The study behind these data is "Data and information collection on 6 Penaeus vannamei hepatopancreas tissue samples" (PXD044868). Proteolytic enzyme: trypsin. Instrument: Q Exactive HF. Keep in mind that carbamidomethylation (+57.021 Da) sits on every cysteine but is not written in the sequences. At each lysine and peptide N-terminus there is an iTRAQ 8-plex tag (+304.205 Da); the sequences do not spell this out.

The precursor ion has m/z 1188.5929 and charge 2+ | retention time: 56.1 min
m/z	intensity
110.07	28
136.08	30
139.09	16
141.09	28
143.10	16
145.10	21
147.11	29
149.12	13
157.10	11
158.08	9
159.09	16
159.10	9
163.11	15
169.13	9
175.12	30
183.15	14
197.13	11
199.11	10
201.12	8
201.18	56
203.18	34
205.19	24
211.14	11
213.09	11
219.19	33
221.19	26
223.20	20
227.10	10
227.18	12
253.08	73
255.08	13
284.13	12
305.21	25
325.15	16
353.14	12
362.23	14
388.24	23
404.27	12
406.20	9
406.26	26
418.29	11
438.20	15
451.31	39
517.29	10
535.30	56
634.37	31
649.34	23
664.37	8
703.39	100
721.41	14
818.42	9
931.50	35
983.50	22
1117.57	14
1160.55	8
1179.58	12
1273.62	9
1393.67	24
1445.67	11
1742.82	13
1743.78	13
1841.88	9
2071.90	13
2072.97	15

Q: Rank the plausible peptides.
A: TEVSFDFEADLDGWTALR (confident, 99%)

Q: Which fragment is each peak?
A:
y1: 175.12
y6: 703.39
y7: 818.42
y8: 931.50
y10: 1117.57
y12: 1393.67
y15: 1742.82
y16: 1841.88
b1: 406.26
b2: 535.30
b3: 634.37
b4: 721.41
b6: 983.50
b10: 1445.67
b2-H2O: 517.29
parent-H2O 2+: 1179.58
imm. W: 159.09

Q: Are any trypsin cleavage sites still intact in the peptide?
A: Missed cleavages: none.

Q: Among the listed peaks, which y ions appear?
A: y1, y6, y7, y8, y10, y12, y15 and y16.

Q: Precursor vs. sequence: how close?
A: Expected m/z 1188.5867; deviation +5.2 ppm.